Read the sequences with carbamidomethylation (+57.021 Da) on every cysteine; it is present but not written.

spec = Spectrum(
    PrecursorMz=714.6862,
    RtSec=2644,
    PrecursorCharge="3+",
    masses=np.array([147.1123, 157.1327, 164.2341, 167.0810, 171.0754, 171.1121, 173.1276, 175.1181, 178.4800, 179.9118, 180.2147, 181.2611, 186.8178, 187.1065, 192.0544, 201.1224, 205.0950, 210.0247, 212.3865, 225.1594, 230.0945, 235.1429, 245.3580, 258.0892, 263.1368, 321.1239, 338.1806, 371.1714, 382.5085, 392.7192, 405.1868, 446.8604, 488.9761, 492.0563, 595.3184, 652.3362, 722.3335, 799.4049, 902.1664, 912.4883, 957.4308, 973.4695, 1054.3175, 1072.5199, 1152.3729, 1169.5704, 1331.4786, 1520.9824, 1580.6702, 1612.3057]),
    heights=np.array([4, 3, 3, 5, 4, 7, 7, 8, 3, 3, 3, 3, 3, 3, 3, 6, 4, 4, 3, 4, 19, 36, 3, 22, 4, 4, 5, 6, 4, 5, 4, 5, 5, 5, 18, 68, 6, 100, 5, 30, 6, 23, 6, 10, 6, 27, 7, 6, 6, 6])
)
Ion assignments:
175.12 y1
338.18 y2
595.32 y5
652.34 y6
799.40 y7
912.49 y8
1072.52 y9
1169.57 y10
171.11 b2
973.47 b10
173.13 internal TV-CO
201.12 internal TV
205.10 internal FG
230.09 internal PC-CO
235.14 internal VY-CO
258.09 internal PC
263.14 internal VY
371.17 internal PCI
Hits:
1. IGVCTAKDGAPCIFGGTVYR (prob. 0.90)
Molecular formula: C93H148N26O28S2; Calculated monoisotopic mass: 2141.0398 Da; Precursor mass error: -1.4 ppm; Bond coverage: 9 of 19; Protein match: CCN family member 2 (CCN2, P29279); Residues: 92-111; Observed mass: 2141.037 Da; Residues the ladder does not order: I1-G2, V3-A10, G16-V18

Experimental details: Taxon: Homo sapiens. Recorded for this sample: strain: MDA-MB-231; material: conditioned medium (secretome); method: SILAC, Q Exactive. Peptides were generated by digestion with trypsin. Ions fragmented via HCD.